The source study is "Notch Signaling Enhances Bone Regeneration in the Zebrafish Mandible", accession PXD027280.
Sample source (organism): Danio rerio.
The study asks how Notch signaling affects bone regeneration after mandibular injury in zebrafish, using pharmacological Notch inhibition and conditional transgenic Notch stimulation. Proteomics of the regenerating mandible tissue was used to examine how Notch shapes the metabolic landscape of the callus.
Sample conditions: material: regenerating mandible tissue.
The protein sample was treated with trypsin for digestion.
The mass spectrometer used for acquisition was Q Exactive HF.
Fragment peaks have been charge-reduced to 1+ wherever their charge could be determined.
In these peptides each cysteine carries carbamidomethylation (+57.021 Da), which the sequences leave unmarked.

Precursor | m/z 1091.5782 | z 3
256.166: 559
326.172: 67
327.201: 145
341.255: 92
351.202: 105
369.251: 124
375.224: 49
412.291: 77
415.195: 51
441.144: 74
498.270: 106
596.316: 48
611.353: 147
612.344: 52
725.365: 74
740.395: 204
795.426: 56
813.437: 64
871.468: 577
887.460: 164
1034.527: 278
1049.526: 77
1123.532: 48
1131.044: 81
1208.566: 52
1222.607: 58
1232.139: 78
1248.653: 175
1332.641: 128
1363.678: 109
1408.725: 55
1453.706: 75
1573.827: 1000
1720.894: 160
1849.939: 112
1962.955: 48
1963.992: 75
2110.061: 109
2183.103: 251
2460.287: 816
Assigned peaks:
375.224	y3
611.353	y5
871.468	y7
1034.527	y8
1248.653	y10
1363.678	y11
1573.827	y13
1720.894	y14
1849.939	y15
2110.061	y17
2460.287	y21
256.166	b3
369.251	b4
813.437	b9
1408.725	y25-NH3++
795.426	b9-H2O
341.255	a4
326.172	internal PID
351.202	internal PGPV
498.270	internal PGPVF
596.316	internal PYHVV
725.365	internal PYHVVE
Candidates, best first:
  ALAIAQSGTPGPVFIEFPIDTLYPYHVVEK | 90%
Mods: none; Matched intensity: 74%; Bonds covered: 13 of 29; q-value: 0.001; Source protein: 2-hydroxyacyl-CoA lyase 2 (ilvbl, Q6NV04); Location: 181-210; Observed mass: 3271.713 Da; Stretches of unproven order: A1-A3, A5-T9, P10-V13, F14-I15, P18-I19, T21-L22, P24-Y25, H26-V27, V28-K30